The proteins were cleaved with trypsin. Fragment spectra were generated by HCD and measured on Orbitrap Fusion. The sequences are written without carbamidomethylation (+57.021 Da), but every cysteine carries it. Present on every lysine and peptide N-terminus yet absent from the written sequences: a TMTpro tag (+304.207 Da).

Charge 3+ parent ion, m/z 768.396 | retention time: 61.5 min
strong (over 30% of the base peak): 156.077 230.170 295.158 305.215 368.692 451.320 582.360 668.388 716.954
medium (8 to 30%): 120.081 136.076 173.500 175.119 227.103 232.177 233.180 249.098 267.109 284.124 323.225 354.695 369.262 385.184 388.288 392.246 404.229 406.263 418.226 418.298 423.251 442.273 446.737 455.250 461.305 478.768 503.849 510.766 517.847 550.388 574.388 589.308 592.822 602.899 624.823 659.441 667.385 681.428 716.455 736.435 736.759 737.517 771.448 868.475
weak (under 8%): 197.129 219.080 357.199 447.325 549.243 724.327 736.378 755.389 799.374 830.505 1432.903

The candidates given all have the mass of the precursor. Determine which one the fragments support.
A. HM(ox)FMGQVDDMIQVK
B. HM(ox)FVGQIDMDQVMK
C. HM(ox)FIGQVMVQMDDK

Best fit: B
Match counts for b and y ions: 7 for A, 12 for B and 6 for C.

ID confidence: near certain
Explained peaks: y1 (451.320), y2 (582.360), y3 (681.428), b1 (442.273), b2 (589.308), b2^2 (295.158), b3 (736.378), b3^2 (368.692), b4^2 (418.226), b5^2 (446.737), b6^2 (510.766), b8^2 (624.823), b4-CH4SO (771.448), F immonium (120.081), cleaved tag (305.215)